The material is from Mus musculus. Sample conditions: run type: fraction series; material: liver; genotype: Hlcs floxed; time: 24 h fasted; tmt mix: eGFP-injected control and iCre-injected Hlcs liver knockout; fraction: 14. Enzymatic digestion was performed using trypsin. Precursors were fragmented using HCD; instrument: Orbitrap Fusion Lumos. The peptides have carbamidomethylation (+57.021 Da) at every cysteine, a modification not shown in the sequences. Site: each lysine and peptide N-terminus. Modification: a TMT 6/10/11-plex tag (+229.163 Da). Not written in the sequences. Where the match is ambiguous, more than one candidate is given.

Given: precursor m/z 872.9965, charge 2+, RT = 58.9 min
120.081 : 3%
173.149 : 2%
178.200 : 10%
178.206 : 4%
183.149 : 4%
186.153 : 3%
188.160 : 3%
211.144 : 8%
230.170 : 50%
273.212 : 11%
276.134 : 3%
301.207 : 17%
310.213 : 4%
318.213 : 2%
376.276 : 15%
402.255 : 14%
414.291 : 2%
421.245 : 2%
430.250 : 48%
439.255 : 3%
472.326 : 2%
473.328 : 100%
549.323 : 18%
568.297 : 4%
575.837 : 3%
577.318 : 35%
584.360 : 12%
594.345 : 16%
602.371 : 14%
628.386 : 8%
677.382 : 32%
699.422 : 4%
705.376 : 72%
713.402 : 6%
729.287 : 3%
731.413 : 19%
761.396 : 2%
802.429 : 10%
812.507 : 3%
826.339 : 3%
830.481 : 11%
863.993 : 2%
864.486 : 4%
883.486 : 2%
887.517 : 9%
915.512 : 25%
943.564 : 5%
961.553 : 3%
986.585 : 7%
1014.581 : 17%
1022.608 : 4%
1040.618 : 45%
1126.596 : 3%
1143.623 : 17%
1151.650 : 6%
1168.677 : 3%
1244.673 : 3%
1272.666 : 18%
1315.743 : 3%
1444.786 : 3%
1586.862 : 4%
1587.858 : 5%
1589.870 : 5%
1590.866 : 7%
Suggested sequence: AEFQPLVEEPK (confidence 99%)
PTMs: only the fixed ones
Formula: C75[13C]8H131N15[15N]2O23
Calculated mass: 1743.9813 Da
Mass error: -1.6 ppm
Matched intensity: 88%
Backbone bonds with an ion: 10 of 10
From protein: Albumin (Alb, P07724)
Precursor neutral mass: 1743.978 Da
Order not fixed by the main ion series: none
What each peak is:
y1	376.28
y2	473.33
y3	602.37
y4	731.41
y5	830.48
y6	943.56
y7	1040.62
y8	1168.68
y9	1315.74
y10	1444.79
b1	301.21
b2	430.25
b3	577.32
b4	705.38
b5	802.43
b6	915.51
b7	1014.58
b8	1143.62
b9	1272.67
y3-H2O	584.36
y4-H2O	713.40
y7-H2O	1022.61
y8-NH3	1151.65
y8-H2O++	575.84
b8-NH3	1126.60
a1	273.21
a2	402.26
a3	549.32
a4	677.38
a6	887.52
a7	986.59
a9	1244.67
prec-H2O++	863.99
prec-NH3++	864.49
internal PL-CO	183.15
internal PL	211.14
internal FQ	276.13
internal PLV	310.21
internal PLVE	439.26
internal PLVEE	568.30
imm F	120.08
cleaved tag	230.17